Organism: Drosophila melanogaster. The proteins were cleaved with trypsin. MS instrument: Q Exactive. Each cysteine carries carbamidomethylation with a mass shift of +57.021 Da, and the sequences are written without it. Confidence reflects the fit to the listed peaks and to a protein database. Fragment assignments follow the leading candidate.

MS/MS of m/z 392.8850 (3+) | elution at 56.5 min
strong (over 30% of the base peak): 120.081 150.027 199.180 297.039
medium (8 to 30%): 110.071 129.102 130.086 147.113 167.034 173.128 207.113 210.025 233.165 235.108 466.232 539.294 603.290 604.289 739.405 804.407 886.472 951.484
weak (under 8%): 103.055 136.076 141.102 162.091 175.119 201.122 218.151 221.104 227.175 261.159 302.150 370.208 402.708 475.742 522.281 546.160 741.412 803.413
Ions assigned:
  110.071 imm(H)
  120.081 imm(F)
  129.102 y1-H2O
  130.086 y1-NH3
  147.113 y1
  199.180 a2
  201.122 y2-NH3
  207.113 int(FS-CO)
  218.151 y2
  227.175 b2
  233.165 int(LF-CO)
  235.108 int(FS)
  261.159 int(LF)
  302.150 y5²⁺
  466.232 y4
  475.742 y8²⁺
  539.294 y5-CH4SO
  603.290 y5
  739.405 y7-CH4SO
  803.413 y7
  886.472 y8-CH4SO
Shortlist:
#1 LLFSIHM[Oxidation]TAK (0.99)
PTMs: oxidation on M7 | Mass error: -3.5 ppm | Share of listed intensity explained: 60% | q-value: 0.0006 | Stretches of unproven order: S4-I5, M7-T8